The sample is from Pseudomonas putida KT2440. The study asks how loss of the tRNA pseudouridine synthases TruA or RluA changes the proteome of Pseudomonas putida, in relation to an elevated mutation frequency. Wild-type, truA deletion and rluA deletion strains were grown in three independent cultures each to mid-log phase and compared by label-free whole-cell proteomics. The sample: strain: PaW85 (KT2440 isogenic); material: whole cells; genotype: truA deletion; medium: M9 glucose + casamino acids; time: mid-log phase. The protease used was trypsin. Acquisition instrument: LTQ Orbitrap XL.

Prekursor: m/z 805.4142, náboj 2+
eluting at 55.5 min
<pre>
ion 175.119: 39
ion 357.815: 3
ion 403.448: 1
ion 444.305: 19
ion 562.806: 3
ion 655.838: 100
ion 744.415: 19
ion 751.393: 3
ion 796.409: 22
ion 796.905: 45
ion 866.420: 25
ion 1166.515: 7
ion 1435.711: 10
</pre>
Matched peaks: {"175.119": "y1", "444.305": "y3", "744.415": "y6", "562.806": "y9^2", "655.838": "y10^2", "751.393": "b6", "866.420": "b7", "1166.515": "b10", "1435.711": "b12", "796.409": "parent-H2O^2", "796.905": "parent-NH3^2"}
Top hit: LADWHKDNADIRR
Reliability: high, 99%
Chemical formula: C69H108N24O21; Theoretical neutral mass: 1608.8121 Da; Precursor error: +1.1 ppm; Explained intensity: 99%; Bonds covered: 6 of 12; From protein: Acetyltransferase, GNAT family (PP_4018, Q88FR5); Protein's organism: Pseudomonas putida; Residues whose order the peaks leave open: L1-D3, H5-K6, N8-D10, I11-R12